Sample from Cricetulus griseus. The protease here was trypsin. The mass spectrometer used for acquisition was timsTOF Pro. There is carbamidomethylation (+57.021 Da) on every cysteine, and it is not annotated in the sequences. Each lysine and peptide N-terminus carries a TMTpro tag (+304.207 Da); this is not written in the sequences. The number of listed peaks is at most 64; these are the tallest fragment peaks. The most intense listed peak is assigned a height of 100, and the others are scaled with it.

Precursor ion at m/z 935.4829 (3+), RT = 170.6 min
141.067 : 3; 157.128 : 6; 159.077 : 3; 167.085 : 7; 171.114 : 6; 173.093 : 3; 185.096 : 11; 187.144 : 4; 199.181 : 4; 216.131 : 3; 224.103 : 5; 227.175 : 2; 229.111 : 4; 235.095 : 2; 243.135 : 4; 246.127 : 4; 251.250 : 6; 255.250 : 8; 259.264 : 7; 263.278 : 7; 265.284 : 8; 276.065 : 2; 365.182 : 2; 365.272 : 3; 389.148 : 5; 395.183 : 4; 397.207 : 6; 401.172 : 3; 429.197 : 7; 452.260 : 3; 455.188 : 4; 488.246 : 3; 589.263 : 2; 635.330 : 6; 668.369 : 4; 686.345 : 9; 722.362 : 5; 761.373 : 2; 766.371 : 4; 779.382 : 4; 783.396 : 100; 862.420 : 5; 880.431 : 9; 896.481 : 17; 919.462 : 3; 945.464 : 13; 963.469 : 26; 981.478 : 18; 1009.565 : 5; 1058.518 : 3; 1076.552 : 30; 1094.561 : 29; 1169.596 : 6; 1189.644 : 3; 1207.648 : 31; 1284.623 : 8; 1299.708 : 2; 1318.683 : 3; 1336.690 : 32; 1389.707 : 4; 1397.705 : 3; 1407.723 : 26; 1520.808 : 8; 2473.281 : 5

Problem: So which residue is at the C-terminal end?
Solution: Aspartate, symbol D.

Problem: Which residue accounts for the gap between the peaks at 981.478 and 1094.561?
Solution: A difference of 113.083 is observed; it matches leucine or isoleucine (L/I), residue mass 113.084.

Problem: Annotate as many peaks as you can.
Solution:
- internal-SA-H2O, 141.07
- internal-SA, 159.08
- internal-LL-CO, 199.18
- internal-LL, 227.18
- y2, 235.10
- internal-LE, 243.14
- internal-DC, 276.07
- internal-LDC, 389.15
- internal-EALD, 429.20
- internal-PPTR, 452.26
- y4, 488.25
- b4, 635.33
- y6, 686.35
- b5, 722.36
- b6-H2O, 761.37
- y7-NH3, 766.37
- b6, 779.38
- y7, 783.40
- b7-H2O, 862.42
- b7, 880.43
- y8, 896.48
- b8-H2O, 963.47
- b8, 981.48
- y9, 1009.57
- b9-H2O, 1076.55
- b9, 1094.56
- y10, 1169.60
- b10-H2O, 1189.64
- b10, 1207.65
- y11, 1284.62
- b11-H2O, 1318.68
- b11, 1336.69
- b12-H2O, 1389.71
- y12, 1397.71
- b12, 1407.72
- b13, 1520.81
- b21, 2473.28

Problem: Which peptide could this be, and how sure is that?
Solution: DGSASGTTLLEALDCILPPTRPTD
P(correct): 0.99
Lower-ranked matches: -